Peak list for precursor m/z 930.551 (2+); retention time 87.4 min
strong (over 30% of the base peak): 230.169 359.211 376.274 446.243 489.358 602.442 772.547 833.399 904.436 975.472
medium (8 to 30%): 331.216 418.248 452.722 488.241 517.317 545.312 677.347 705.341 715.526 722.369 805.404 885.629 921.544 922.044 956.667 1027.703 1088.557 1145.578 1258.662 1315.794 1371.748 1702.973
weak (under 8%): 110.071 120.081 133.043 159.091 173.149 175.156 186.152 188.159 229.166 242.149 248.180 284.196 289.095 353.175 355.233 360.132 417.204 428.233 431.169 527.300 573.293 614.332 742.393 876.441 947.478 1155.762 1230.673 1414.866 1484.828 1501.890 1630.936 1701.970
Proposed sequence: (+229.16)-ESVC(+57.02)QAALGLILK(+229.16)
Probability correct: 99%
Modified residues: a TMT 6/10/11-plex tag on the N-terminus, carbamidomethylation on C4 and a TMT 6/10/11-plex tag on K13; Matched intensity: 88%; Protein match: Methylcrotonoyl-CoA carboxylase subunit alpha, mitochondrial (Mccc1, Q99MR8); Taxon: Mus musculus; Order taken from the database: none
Fragment matches:
133.043: immonium C(cam)
230.169: tag ion
242.149: internal ALG
284.196: internal LGL
289.095: internal C(+57.02)Q
331.216: a1
355.233: internal ALGL
359.211: b1
360.132: internal C(+57.02)QA
376.274: y1
418.248: a2
428.233: b2-H2O
431.169: internal C(+57.02)QAA
446.243: b2
489.358: y2
517.317: a3
527.300: b3-H2O
545.312: b3
602.442: y3
677.347: a4
705.341: b4
715.526: y4
772.547: y5
805.404: a5
833.399: b5
876.441: a6
885.629: y6
904.436: b6
921.544: precursor-H2O^2+
922.044: precursor-NH3^2+
947.478: a7
956.667: y7
975.472: b7
1027.703: y8
1088.557: b8
1145.578: b9
1155.762: y9
1230.673: a10
1258.662: b10
1315.794: y10
1371.748: b11
1414.866: y11
1484.828: b12
1501.890: y12

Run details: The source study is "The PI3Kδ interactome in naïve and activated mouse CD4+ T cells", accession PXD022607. Species of origin: Mus musculus. Experimental condition: material: CD4+ T cell blasts; extract: streptavidin affinity purification; mixed: p110δ-AviTag vs control pull-down, unstimulated vs TCR-stimulated. Proteins were subjected to digestion with trypsin. Measured on Q Exactive Plus (HCD).